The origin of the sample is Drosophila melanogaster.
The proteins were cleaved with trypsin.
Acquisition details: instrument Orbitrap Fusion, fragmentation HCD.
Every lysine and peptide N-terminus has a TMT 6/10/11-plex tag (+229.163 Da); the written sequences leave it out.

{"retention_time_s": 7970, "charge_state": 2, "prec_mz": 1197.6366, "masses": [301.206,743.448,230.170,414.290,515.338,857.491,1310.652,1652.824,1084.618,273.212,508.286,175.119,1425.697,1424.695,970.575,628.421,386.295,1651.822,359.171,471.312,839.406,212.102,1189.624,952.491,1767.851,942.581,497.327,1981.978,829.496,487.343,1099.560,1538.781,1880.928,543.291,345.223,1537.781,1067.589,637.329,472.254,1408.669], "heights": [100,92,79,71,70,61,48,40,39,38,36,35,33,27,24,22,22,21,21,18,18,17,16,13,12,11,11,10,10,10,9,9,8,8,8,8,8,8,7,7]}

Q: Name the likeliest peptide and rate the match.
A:
#1 ALTLDNINPNFIAMEYAVR (0.99)

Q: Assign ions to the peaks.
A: 175.119 = y(1), 345.223 = y(3), 508.286 = y(4), 637.329 = y(5), 839.406 = y(7), 952.491 = y(8), 1099.560 = y(9), 1310.652 = y(11), 1424.695 = y(12), 1537.781 = y(13), 1651.822 = y(14), 301.206 = b(1), 414.290 = b(2), 515.338 = b(3), 628.421 = b(4), 743.448 = b(5), 857.491 = b(6), 970.575 = b(7), 1084.618 = b(8), 497.327 = b(3)-H2O, 1067.589 = b(8)-NH3, 273.212 = a(1), 386.295 = a(2), 487.343 = a(3), 829.496 = a(6), 942.581 = a(7), 212.102 = internal NP, 359.171 = internal PNF, 472.254 = internal PNFI, 543.291 = internal PNFIA, 230.170 = intact tag, 1425.697 = y(12) M+1, 1538.781 = y(13) M+1, 1652.824 = y(14) M+1

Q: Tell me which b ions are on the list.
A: b1, b2, b3, b4, b5, b6, b7 and b8.